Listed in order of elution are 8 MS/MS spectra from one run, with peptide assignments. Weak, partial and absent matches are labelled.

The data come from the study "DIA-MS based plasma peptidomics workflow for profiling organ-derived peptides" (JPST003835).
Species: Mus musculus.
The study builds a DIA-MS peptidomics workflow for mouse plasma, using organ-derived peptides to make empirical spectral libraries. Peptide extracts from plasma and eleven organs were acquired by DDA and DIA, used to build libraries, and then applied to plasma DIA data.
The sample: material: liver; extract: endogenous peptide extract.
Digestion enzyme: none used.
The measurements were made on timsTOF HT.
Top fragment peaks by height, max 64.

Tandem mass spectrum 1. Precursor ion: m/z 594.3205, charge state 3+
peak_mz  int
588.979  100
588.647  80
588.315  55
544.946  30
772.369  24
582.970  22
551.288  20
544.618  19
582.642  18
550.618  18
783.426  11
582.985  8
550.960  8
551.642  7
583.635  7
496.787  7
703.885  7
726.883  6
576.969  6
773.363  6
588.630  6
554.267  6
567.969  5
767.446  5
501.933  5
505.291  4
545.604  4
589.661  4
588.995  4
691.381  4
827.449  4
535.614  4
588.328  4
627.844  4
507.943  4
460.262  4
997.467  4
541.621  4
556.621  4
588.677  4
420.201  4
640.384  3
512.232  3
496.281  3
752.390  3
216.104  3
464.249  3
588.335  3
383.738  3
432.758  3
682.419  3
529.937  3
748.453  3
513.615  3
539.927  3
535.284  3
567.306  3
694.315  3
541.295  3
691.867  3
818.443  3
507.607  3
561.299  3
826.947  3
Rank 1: QSLAKKQPQPYHNEL
How sure: fairly high
Molecular formula: C79H125N23O24 | Error: +7.2 ppm | Order not fixed by the main ion series: A4-Q7, P8-Q9, P10-H12, N13-L15
Matched peaks:
- 383.738: b7-H2O 2+
- 432.758: b8-NH3 2+
- 496.281: b9-H2O 2+
- 496.787: b9-NH3 2+
- 505.291: b9 2+
- 554.267: y9-H2O 2+
- 588.315: precursor-H2O 3+
- 588.647: precursor-NH3 3+
- 588.979: precursor-NH3 3+ iso1
- 703.885: b12 2+
- 726.883: y12 2+
- 752.390: b13-NH3 2+
- 767.446: b7-NH3
- 772.369: y6
- 783.426: y13 2+
- 818.443: y14-NH3 2+
- 826.947: y14 2+
- 827.449: y14 2+ iso1
- 997.467: y8

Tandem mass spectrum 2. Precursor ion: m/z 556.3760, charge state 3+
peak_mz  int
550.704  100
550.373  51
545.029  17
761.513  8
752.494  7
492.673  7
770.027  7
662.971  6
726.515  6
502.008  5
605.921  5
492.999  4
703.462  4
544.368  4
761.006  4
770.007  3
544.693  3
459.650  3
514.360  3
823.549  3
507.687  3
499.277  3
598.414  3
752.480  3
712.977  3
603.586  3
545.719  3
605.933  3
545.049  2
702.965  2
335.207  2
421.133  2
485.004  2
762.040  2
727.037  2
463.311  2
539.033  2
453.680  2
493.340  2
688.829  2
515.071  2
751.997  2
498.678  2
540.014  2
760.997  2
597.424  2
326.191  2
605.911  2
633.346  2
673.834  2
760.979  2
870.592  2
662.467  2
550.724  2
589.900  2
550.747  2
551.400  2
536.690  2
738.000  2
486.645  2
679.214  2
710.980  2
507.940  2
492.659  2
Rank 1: QSKILKVIRKNIVK
How sure: medium
Next best: QSKILKVIRKNLVK - very low
Matched peaks, assuming the first:
- 550.373: precursor-H2O 3+
- 550.704: precursor-NH3 3+
- 605.921: y10 2+
- 662.467: y11 2+
- 702.965: b12-NH3 2+
- 703.462: b12-NH3 2+ iso1
- 726.515: y12 2+
- 751.997: b13-H2O 2+
- 752.494: b13-NH3 2+
- 761.006: b13 2+
- 761.513: y13-NH3 2+
- 770.027: y13 2+
- 870.592: y7

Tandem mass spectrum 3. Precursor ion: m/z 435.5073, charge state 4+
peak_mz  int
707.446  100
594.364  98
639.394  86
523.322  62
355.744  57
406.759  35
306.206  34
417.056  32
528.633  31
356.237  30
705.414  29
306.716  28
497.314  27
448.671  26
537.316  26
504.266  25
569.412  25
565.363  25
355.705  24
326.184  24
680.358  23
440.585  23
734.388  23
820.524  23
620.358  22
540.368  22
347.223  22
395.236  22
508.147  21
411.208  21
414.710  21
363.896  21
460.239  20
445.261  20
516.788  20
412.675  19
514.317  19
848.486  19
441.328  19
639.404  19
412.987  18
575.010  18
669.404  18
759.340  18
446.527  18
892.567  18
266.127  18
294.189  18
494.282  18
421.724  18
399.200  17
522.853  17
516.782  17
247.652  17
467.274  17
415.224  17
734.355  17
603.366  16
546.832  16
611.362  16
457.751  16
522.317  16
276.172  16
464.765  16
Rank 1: GQAKHQPTAIIAKTFK
How sure: fairly high
Molecular formula: C79H131N23O21 | Error: +6.4 ppm | Order not fixed by the main ion series: G1-Q6, P7-A9, T14-K16
Matched peaks:
- 276.172: y2-H2O
- 363.896: y10 3+
- 395.236: y3
- 460.239: b9 2+
- 504.266: b5-H2O
- 516.782: b10 2+
- 523.322: y4
- 594.364: y5
- 707.446: y6
- 820.524: y7

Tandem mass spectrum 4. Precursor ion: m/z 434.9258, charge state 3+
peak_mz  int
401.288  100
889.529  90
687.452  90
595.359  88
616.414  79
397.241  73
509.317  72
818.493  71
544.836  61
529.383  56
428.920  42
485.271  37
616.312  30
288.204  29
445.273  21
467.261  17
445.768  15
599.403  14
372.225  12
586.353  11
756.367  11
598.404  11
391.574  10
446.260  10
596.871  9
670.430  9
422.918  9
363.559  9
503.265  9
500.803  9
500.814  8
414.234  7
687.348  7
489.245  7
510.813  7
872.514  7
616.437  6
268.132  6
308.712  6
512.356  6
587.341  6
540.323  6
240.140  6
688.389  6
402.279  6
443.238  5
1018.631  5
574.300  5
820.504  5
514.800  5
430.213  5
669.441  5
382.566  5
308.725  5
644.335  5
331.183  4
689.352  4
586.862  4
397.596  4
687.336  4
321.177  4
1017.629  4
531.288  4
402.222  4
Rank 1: GDIKAMLGLTKR
How sure: fairly high
Molecular formula: C56H103N17O16S | Error: +5.1 ppm | Order not fixed by the main ion series: G1-I3, L7-R12
Matched peaks:
- 268.132: b3-H2O
- 331.183: int. KAM
- 414.234: b4
- 428.920: precursor-H2O 3+
- 445.273: y8 2+
- 467.261: b5-H2O
- 485.271: b5
- 500.803: y9-NH3 2+
- 509.317: y9 2+
- 616.312: b6
- 669.441: y6-H2O
- 670.430: y6-NH3
- 687.452: y6
- 818.493: y7
- 889.529: y8
- 1017.629: y9

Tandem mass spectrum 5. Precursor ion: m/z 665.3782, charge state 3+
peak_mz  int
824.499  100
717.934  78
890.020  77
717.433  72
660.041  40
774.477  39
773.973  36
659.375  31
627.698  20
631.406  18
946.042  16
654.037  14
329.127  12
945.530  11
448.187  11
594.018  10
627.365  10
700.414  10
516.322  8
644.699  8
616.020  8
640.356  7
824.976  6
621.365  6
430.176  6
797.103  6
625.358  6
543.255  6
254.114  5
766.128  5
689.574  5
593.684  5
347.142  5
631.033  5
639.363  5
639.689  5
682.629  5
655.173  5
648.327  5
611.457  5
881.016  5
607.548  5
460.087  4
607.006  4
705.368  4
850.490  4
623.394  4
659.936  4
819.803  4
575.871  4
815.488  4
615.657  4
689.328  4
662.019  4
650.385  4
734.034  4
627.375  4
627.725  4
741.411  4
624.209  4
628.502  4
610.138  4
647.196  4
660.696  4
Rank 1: NTMTLGDIVYKRVSKRI
How sure: fairly high
Molecular formula: C87H152N26O25S | Error: -0.7 ppm | Order not fixed by the main ion series: G6-D7, I8-I17
Matched peaks:
- 329.127: b3-H2O
- 347.142: b3
- 430.176: b4-H2O
- 448.187: b4
- 516.322: y8-H2O 2+
- 543.255: b5-H2O
- 593.684: y15 3+
- 594.018: y15 3+ iso1
- 627.365: y16 3+
- 627.698: y16 3+ iso1
- 631.406: y10 2+
- 659.375: precursor-H2O 3+
- 717.433: y12 2+
- 717.934: y12 2+ iso1
- 773.973: y13 2+
- 774.477: y13 2+ iso1
- 815.488: y14-H2O 2+
- 824.499: y14 2+
- 881.016: y15-H2O 2+
- 890.020: y15 2+

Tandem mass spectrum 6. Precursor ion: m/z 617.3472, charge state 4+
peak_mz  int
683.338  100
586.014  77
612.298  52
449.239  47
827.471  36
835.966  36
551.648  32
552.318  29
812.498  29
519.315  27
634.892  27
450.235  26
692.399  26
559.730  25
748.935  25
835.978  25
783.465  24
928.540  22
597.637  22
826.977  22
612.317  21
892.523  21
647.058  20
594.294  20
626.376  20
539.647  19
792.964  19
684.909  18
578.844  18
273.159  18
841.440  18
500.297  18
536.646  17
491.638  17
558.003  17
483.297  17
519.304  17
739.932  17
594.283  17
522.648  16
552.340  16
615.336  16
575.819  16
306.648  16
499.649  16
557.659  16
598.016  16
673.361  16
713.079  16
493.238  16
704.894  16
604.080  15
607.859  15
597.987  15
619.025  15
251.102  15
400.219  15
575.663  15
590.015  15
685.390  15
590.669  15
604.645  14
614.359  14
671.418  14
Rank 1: RELTKALNTKLDLSSLAYSGKGT
How sure: fairly high
Molecular formula: C107H184N30O36 | Error: +4.3 ppm | Order not fixed by the main ion series: R1-L7, N8-L11, S19-T23
Matched peaks:
- 306.648: y6 2+
- 400.219: int. ALNT
- 449.239: y5
- 557.659: b15 3+
- 594.294: y6-H2O
- 612.298: y6
- 619.025: b17 3+
- 626.376: b11-NH3 2+
- 634.892: b11 2+
- 683.338: y7
- 692.399: b12 2+
- 739.932: b13-H2O 2+
- 748.935: b13 2+
- 783.465: b14-H2O 2+
- 812.498: b7
- 826.977: b15-H2O 2+
- 827.471: b15-NH3 2+
- 835.978: b15 2+
- 892.523: b16 2+

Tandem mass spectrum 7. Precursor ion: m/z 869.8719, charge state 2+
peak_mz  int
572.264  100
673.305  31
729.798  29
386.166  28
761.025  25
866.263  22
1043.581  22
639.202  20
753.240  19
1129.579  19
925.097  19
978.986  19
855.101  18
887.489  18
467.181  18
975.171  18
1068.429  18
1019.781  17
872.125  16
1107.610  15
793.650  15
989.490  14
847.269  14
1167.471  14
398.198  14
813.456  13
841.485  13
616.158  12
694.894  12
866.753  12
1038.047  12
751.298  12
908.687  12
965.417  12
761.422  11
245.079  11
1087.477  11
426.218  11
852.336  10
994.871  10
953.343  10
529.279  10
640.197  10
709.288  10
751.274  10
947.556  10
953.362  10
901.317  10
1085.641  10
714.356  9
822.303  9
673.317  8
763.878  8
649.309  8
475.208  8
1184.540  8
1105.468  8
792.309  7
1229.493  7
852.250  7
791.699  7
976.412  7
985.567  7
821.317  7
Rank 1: DEYDDLSDLTPAQQE
How sure: fairly high
Molecular formula: C72H107N17O33 | Error: +4.3 ppm | Order not fixed by the main ion series: D1-E2, Y3-L6, S7-D8, A12-E15
Matched peaks:
- 245.079: b2
- 386.166: y3-H2O
- 475.208: y4
- 572.264: y5
- 673.317: y6
- 751.274: b6
- 953.343: b8
- 1167.471: b10

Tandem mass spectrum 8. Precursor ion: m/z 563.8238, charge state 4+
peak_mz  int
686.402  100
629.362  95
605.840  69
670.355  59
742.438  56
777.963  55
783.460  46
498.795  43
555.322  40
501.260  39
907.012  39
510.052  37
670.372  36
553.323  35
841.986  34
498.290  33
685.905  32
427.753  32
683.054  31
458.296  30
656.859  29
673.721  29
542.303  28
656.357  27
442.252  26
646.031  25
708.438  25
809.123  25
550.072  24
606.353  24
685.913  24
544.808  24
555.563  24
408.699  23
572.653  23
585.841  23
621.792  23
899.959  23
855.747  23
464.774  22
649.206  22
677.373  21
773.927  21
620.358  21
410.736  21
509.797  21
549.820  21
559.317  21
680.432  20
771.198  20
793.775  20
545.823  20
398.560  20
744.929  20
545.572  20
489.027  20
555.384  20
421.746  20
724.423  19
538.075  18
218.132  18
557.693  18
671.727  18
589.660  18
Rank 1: GARREQALLSQELWRRLLG
How sure: fairly high
Molecular formula: C98H166N34O27 | Error: -0.0 ppm | Order not fixed by the main ion series: G1-E5, L13-G19
Matched peaks:
- 442.252: int. RRE
- 498.290: b9 2+
- 559.317: precursor-H2O 4+
- 585.841: y9 2+
- 605.840: b11 2+
- 620.358: y10-H2O 2+
- 629.362: y10 2+
- 670.355: b12 2+
- 677.373: y11-NH3 2+
- 685.905: y11 2+
- 742.438: y12 2+
- 777.963: y13 2+
- 783.460: y6-NH3
- 841.986: y14 2+